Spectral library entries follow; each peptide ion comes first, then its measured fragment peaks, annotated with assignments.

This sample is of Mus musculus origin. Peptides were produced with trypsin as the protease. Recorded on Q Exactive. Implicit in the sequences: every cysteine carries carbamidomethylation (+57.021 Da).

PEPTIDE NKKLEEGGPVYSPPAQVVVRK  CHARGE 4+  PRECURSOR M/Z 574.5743
101.071 73 Imm-Q
102.055 116 Imm-E
110.072 176
120.081 178
129.102 614 y1-18
136.076 324 Imm-Y
147.076 63
147.113 82 y1
157.133 208
169.133 58
173.128 45
175.071 40
175.118 70
185.128 188
185.165 57
213.159 47
226.118 67 b2-17
231.097 151
259.164 59
433.266 45
440.271 49 y8-17^2+
458.250 53
497.813 82
501.349 73 y4
519.277 54
527.292 58
556.792 48
571.104 91
595.310 96
595.654 77
600.417 64 y5
621.312 51
643.331 45 b12-17^2+
650.307 77
654.329 81
676.352 47
699.370 69
699.714 112
700.034 68
719.348 64
728.472 50 y6
744.341 42
751.364 55
754.876 75
799.510 39 y7
856.443 46 b8
896.569 85 y8
993.620 509 y9
1024.581 97
1080.647 158 y10
1215.640 92 b11
1243.700 136 y11
1284.652 121 b12-18
1302.660 114 b12
1438.668 219
1509.725 141
1537.741 409
1663.755 113
1665.744 154
1721.810 41
1905.903 69
2034.930 111
2278.123 225
2295.113 999
Certainty: very strong, 99%

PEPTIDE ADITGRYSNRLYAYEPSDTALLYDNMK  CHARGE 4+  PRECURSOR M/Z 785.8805
101.070 16
102.055 24 Imm-E
110.071 20
120.081 39
129.102 75 y1-18
136.076 73 Imm-Y
147.113 19 y1
157.134 15
185.092 18 int(PS)
199.071 18
199.180 28 int(LL-28)
227.174 13 int(LL)
282.108 19 int(PSD-18)
300.119 43 int(PSD)
383.155 69
392.195 54 y3
393.139 34 int(YDN)
507.223 78 y4
555.298 16
670.286 313 y5
672.281 24
783.370 242 y6
794.403 21
794.895 16
808.907 17
878.424 13 b15-18^2+
887.932 19
889.460 15
896.455 175 y7
967.484 48 y8
970.456 18
980.488 25
980.966 12
1065.489 27
1066.004 20
1068.536 14 y9
1086.513 16
1114.007 12
1125.020 14
1179.576 61 b21^2+
1181.058 16
1367.646 25 y12
1410.698 20 b12
1481.749 73 b13
1644.811 189 b14
1745.861 83 a15
1773.852 999 b15
1887.906 23
1928.946 19
1939.932 34 b17-18
1957.936 75 b17
2072.964 391 b18
2127.018 23
2137.978 30
2156.005 213 b19-18
2174.024 250 b19
2199.049 72
2200.987 29
2217.054 115 a20
2227.032 89 b20-18
2245.051 536 b20
2330.117 71
2358.124 160 b21
2471.204 16 b22
Certainty: very strong, 99%